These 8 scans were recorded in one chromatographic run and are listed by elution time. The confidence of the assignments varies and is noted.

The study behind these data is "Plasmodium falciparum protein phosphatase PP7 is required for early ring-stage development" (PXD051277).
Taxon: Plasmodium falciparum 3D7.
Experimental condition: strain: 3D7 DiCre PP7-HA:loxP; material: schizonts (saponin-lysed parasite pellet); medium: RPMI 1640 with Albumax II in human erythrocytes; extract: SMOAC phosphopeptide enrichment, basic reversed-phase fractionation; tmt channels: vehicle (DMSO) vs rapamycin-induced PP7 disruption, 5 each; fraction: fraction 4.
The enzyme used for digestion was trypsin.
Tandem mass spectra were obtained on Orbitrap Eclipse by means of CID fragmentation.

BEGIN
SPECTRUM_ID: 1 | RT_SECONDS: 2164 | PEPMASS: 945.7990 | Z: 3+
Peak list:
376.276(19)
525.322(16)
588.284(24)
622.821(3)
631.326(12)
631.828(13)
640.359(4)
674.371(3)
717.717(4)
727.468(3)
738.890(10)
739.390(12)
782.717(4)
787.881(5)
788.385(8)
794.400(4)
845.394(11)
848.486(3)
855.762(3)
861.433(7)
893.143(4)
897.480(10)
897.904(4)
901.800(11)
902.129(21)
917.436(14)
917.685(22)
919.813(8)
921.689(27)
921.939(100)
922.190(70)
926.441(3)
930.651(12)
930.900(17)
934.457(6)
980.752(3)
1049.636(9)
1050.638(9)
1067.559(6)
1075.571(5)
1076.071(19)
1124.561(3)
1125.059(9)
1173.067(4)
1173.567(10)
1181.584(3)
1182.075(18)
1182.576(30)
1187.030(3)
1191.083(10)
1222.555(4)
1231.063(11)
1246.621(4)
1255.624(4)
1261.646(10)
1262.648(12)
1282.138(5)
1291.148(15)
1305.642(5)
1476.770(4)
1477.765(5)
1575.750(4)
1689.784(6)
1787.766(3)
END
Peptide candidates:
  (+229.16)-ENDSK(+229.16)NDS(+79.97)ENDSK(+229.16)NDK(+229.16) 0.90
Assigned peaks: {"y1": 376.276, "y5": 1049.636, "y5(2+)": 525.322, "y9(2+)": 787.881, "y10": 1689.784, "y10(2+)": 845.394, "y13(2+)": 1124.561, "y14(2+)": 1182.075, "y14(3+)": 788.385, "b3": 588.284, "b7": 1261.646, "b7(2+)": 631.326, "y9-H3PO4": 1476.770, "y9-H3PO4(2+)": 738.890, "y13-H3PO4(2+)": 1075.571, "y14-NH3(2+)": 1173.567, "b15-H3PO4(2+)": 1181.584, "int NDSK(+229.16)": 674.371, "b7(2+) isotope": 631.828, "y9-H3PO4(2+) isotope": 739.390, "y5 isotope": 1050.638, "y14(2+) isotope": 1182.576, "b7 isotope": 1262.648, "y9-H3PO4 isotope": 1477.765}

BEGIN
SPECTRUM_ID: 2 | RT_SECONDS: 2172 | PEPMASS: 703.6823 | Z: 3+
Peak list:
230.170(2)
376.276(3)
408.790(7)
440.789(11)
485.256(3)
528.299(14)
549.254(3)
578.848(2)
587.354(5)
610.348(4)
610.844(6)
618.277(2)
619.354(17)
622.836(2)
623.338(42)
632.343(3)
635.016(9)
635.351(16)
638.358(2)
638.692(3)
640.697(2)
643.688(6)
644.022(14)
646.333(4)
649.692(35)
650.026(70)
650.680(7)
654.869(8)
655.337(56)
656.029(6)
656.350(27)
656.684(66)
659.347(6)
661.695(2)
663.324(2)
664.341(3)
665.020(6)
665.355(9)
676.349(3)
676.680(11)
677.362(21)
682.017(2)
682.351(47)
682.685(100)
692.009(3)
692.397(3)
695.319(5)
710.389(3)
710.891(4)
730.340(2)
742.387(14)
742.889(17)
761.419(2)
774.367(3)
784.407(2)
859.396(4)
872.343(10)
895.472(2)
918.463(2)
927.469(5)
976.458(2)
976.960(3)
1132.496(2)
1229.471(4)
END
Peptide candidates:
  (+229.16)-NTT(+79.97)MDQNDM(+15.99)K(+229.16)K(+229.16) 0.45
  (+229.16)-NT(+79.97)TMDQNDM(+15.99)K(+229.16)K(+229.16) 0.45
The peaks do not settle the modification site.
Assigned peaks for the first candidate: {"y1": 376.276, "y3(2+)": 440.789, "y6(2+)": 619.354, "y8(2+)": 742.387, "b5": 872.343, "b8": 1229.471, "y3-CH4SO(2+)": 408.790, "y6-CH4SO(2+)": 587.354, "y6-H2O(2+)": 610.348, "y6-NH3(2+)": 610.844, "y8-CH4SO(2+)": 710.389, "b3-H3PO4": 528.299, "b5-H3PO4": 774.367, "precursor-CH4SO(3+)": 682.351, "tag ion": 230.170, "precursor-CH4SO(3+) isotope": 682.685, "y8-CH4SO(2+) isotope": 710.891, "y8(2+) isotope": 742.889}

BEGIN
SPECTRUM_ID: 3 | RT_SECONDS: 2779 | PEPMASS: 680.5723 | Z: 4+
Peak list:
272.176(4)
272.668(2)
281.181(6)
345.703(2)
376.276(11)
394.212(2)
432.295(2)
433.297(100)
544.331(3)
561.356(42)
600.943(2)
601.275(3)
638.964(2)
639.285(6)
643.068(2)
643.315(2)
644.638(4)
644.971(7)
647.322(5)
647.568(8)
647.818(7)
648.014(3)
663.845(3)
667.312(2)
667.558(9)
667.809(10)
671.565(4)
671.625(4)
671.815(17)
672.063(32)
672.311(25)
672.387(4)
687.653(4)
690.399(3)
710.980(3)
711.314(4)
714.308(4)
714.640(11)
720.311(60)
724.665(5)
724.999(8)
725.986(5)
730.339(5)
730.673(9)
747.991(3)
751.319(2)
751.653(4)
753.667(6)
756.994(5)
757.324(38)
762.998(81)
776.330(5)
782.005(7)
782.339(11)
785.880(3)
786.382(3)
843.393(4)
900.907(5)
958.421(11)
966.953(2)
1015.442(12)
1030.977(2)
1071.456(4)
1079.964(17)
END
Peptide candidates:
  (+229.16)-K(+229.16)RVSS(+79.97)DDEDDDDNEQGK(+229.16) 0.65
  (+229.16)-K(+229.16)RVS(+79.97)SDDEDDDDNEQGK(+229.16) 0.35
The peaks do not settle the modification site.
Assigned peaks for the first candidate: {"y1": 376.276, "y2": 433.297, "y3": 561.356, "y3(2+)": 281.181, "y4": 690.399, "y4(2+)": 345.703, "b7(2+)": 663.845, "b9(2+)": 785.880, "b10(2+)": 843.393, "b11(2+)": 900.907, "b11(3+)": 600.943, "b12(2+)": 958.421, "b12(3+)": 639.285, "b13(2+)": 1015.442, "b14(2+)": 1079.964, "b14(3+)": 720.311, "b15(3+)": 762.998, "b16(3+)": 782.005, "y3-NH3": 544.331, "y3-NH3(2+)": 272.668, "y4-H2O": 672.387, "y5-NH3(2+)": 394.212, "b14-H3PO4(2+)": 1030.977, "b14-NH3(2+)": 1071.456, "b11(3+) isotope": 601.275, "b16(3+) isotope": 782.339, "b9(2+) isotope": 786.382}

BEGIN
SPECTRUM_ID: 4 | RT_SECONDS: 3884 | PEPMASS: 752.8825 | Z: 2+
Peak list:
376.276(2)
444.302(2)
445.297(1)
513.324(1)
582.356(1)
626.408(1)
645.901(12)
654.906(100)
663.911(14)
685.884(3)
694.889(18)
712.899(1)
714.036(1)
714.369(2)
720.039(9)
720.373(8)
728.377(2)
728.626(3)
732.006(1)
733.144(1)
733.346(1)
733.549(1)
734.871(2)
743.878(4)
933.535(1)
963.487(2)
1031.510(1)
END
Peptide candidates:
  (+229.16)-TLS(+79.97)LTHS(+79.97)K(+229.16) 0.70
  (+229.16)-TLSLT(+79.97)HS(+79.97)K(+229.16) 0.10
  (+229.16)-TLS(+79.97)LT(+79.97)HSK(+229.16) 0.05
The peaks do not settle the modification site.
Assigned peaks for the first candidate: {"y1": 376.276, "b2": 444.302, "y2-H3PO4": 445.297, "y3-H3PO4": 582.356, "y6-H3PO4": 963.487, "b3-H3PO4": 513.324, "b4-H3PO4": 626.408, "b7-H3PO4": 1031.510, "precursor-H2O(2+)": 743.878}

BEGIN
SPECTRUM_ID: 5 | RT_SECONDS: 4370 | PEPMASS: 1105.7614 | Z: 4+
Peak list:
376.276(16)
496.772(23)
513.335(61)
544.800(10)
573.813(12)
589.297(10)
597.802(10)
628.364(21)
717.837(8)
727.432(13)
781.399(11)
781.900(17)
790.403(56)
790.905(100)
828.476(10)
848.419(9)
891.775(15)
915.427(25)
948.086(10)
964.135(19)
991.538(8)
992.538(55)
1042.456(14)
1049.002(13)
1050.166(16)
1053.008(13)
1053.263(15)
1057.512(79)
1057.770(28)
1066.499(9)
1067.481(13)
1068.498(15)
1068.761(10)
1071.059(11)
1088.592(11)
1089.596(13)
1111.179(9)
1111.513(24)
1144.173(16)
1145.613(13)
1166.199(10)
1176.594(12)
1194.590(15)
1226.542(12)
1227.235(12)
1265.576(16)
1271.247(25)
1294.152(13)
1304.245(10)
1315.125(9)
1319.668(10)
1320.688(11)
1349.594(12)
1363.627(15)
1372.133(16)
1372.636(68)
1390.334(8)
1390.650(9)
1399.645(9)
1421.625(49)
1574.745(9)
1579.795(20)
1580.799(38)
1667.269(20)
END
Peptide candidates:
  (+229.16)-RTNIYDSDEESESS(+79.97)EETSK(+229.16)DPYSSGPYTVDHK(+229.16) 0.20
  (+229.16)-RTNIYDSDEESESSEETS(+79.97)K(+229.16)DPYSSGPYTVDHK(+229.16) 0.20
  (+229.16)-RTNIYDSDEESES(+79.97)SEETSK(+229.16)DPYSSGPYTVDHK(+229.16) 0.20
  (+229.16)-RTNIYDSDEES(+79.97)ESSEETSK(+229.16)DPYSSGPYTVDHK(+229.16) 0.15
  anything else 0.25
The peaks do not settle the modification site.
Assigned peaks for the first candidate: {"y1": 376.276, "y2": 513.335, "y3": 628.364, "y4": 727.432, "y5": 828.476, "y6": 991.538, "y7": 1088.592, "y7(2+)": 544.800, "y8": 1145.613, "y10": 1319.668, "y12": 1579.795, "y12(2+)": 790.403, "b6": 992.538, "b6(2+)": 496.772, "b8": 1194.590, "b8(2+)": 597.802, "b19(2+)": 1363.627, "y12-H2O(2+)": 781.399, "y12-NH3(2+)": 781.900, "b8-H2O": 1176.594, "b8-NH3(2+)": 589.297, "b10-H2O(2+)": 717.837, "b20-H3PO4(2+)": 1372.133, "y12(2+) isotope": 790.905, "y7 isotope": 1089.596, "y12 isotope": 1580.799}

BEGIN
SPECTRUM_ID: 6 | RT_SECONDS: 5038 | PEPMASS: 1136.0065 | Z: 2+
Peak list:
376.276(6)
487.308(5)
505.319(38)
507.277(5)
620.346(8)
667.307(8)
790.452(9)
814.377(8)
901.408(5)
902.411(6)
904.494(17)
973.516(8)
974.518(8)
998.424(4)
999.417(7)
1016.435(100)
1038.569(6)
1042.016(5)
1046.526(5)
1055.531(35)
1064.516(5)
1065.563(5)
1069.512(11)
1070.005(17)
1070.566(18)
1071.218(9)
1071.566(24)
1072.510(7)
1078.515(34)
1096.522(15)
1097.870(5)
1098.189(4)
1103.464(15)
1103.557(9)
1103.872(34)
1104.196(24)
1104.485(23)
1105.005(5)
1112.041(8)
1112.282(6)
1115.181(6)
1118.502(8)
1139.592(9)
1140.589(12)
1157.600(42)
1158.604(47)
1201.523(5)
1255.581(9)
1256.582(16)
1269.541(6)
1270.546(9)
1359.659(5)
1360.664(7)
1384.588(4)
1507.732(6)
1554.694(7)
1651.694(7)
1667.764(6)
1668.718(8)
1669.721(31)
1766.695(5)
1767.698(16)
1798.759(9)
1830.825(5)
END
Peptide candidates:
  (+229.16)-NYC(+57.02)FSDSPS(+79.97)NGIDEK(+229.16) 0.99
Assigned peaks: {"y1": 376.276, "y2": 505.319, "y3": 620.346, "y5": 790.452, "y6": 904.494, "y9": 1255.581, "b2": 507.277, "b3": 667.307, "b4": 814.377, "b5": 901.408, "b6": 1016.435, "b7": 1103.464, "b13": 1766.695, "y2-H2O": 487.308, "y7-H3PO4": 973.516, "y8-H3PO4": 1070.566, "y9-H3PO4": 1157.600, "y11-H3PO4": 1359.659, "b6-H2O": 998.424, "b6-NH3": 999.417, "b9-H3PO4": 1269.541, "b13-H3PO4": 1668.718, "y7-H3PO4 isotope": 974.518, "y9-H3PO4 isotope": 1158.604, "y11-H3PO4 isotope": 1360.664}

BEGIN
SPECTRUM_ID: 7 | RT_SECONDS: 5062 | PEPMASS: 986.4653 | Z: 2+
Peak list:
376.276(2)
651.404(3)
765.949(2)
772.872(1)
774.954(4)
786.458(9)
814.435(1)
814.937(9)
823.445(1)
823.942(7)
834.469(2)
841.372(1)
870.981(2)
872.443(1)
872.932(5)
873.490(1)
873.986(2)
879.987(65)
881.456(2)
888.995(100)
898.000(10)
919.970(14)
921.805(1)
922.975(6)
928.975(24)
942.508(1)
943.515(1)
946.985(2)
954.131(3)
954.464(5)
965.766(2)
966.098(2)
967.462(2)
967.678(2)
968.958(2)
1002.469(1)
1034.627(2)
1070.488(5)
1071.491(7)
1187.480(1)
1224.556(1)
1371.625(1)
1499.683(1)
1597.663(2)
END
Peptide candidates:
  (+42.01)-ADSIK(+229.16)SS(+79.97)NS(+79.97)FQK(+229.16) 0.85
  anything else 0.15
Assigned peaks: {"y1": 376.276, "y3": 651.404, "b5": 786.458, "b6": 873.490, "y5-H3PO4": 834.469, "y10-H3PO4(2+)": 823.445, "b7-H3PO4": 942.508, "b7-H3PO4 isotope": 943.515}

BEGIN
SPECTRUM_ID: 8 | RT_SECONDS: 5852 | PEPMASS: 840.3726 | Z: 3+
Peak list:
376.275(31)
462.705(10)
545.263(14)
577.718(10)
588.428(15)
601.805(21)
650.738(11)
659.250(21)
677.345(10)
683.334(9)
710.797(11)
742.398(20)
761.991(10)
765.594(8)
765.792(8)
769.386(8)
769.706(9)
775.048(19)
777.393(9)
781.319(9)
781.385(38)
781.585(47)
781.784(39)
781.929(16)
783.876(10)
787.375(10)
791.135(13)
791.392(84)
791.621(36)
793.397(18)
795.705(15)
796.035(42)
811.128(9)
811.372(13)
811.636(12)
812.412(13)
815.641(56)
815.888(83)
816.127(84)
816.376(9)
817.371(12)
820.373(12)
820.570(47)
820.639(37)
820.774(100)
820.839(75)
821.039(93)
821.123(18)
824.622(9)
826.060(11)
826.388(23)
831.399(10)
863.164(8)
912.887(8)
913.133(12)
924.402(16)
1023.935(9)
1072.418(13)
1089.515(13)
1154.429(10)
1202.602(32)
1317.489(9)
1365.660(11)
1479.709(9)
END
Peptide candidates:
  (+229.16)-INDGTNNMIYNSS(+79.97)S(+79.97)NEK(+229.16) 0.55
  (+229.16)-INDGTNNMIYNS(+79.97)SS(+79.97)NEK(+229.16) 0.20
  (+229.16)-INDGTNNMIYNS(+79.97)S(+79.97)SNEK(+229.16) 0.15
The peaks do not settle the modification site.
Assigned peaks for the first candidate: {"y1": 376.275, "y7": 1154.429, "y7(2+)": 577.718, "y8": 1317.489, "y8(2+)": 659.250, "y10(2+)": 781.319, "b8": 1089.515, "b9": 1202.602, "b10": 1365.660, "b11": 1479.709, "y8-NH3(2+)": 650.738}